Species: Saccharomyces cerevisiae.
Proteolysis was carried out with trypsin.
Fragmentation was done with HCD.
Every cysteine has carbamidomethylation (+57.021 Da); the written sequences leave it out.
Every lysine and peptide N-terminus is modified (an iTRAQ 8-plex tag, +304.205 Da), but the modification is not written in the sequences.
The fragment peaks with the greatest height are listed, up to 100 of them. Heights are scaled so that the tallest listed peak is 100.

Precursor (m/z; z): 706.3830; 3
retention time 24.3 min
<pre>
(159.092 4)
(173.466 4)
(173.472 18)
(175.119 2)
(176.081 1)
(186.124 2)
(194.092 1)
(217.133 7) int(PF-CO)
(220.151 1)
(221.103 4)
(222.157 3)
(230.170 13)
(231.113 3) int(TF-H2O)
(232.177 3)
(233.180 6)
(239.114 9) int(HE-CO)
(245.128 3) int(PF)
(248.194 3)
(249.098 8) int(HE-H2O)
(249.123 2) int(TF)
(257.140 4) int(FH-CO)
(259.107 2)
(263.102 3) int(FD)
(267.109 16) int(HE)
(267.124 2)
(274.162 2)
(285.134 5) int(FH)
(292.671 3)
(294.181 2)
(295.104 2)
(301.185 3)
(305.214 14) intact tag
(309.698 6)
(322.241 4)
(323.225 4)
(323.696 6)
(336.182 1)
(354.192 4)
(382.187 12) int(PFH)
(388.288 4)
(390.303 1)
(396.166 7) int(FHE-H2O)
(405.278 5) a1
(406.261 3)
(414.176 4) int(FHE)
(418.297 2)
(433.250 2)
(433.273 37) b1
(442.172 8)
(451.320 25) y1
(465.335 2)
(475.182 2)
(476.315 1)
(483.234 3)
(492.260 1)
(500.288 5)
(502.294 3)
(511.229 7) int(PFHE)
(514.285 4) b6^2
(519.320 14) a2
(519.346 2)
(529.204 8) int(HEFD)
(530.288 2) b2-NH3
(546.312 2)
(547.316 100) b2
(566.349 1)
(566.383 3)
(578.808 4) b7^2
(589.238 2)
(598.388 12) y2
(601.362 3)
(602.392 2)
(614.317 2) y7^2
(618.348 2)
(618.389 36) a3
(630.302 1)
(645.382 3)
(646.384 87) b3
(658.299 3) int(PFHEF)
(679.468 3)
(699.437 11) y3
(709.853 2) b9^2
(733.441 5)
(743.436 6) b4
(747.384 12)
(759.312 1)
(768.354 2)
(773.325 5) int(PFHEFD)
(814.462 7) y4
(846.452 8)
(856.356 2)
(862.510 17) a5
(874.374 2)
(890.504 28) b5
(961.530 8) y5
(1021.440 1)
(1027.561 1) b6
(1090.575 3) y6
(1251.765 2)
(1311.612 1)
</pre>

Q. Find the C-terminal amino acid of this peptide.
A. Lysine (K).

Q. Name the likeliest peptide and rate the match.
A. QNVPFHEFDTFK [0.99]

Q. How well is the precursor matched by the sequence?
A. The mass error is +3.2 ppm, as the calculated m/z is 706.3807.